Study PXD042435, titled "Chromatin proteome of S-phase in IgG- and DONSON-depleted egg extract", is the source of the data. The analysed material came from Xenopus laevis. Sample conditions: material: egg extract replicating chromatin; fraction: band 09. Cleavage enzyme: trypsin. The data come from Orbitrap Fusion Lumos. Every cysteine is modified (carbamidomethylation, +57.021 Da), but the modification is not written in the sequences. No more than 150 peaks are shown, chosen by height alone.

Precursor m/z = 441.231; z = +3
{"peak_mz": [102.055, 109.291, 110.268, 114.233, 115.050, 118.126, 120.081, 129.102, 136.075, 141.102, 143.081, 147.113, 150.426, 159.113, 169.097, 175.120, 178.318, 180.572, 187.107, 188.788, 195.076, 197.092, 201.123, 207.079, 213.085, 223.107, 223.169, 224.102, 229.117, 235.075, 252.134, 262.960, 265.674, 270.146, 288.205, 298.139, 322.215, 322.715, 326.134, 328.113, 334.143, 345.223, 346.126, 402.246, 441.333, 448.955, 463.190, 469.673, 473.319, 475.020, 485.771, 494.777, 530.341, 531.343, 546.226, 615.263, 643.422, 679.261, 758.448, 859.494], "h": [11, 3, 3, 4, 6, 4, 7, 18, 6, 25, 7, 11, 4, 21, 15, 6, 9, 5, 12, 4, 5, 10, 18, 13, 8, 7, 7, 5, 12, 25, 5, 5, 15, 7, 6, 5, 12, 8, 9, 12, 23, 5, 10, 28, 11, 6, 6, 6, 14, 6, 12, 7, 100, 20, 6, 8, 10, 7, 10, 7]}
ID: M(ox)SVETDIGGLRK (firm)
Modifications: oxidation on M1
Chemical formula: C54H96N16O20S
Theoretical neutral mass: 1320.6708 Da
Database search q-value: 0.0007
Measured neutral mass: 1320.671 Da
Matched peaks: 102.055 Imm-E, 115.050 internal-GG, 129.102 y_1-H2O, 147.113 y_1, 159.113 internal-SV-CO, 169.097 internal-SV-H2O, 187.107 internal-SV, 201.123 internal-VE-CO, 207.079 a_2, 229.117 internal-VE, 235.075 b_2, 265.674 y_5++, 270.146 b_3-CH4SO, 322.215 y_6++, 322.715 y_6++ 13C, 328.113 internal-ETD-H2O, 334.143 b_3, 346.126 internal-ETD, 463.190 b_4, 473.319 y_4, 485.771 y_9-H2O++, 494.777 y_9++, 530.341 y_5, 531.343 y_5 13C, 546.226 b_5-H2O, 615.263 b_6-CH4SO, 643.422 y_6, 679.261 b_6, 758.448 y_7, 859.494 y_8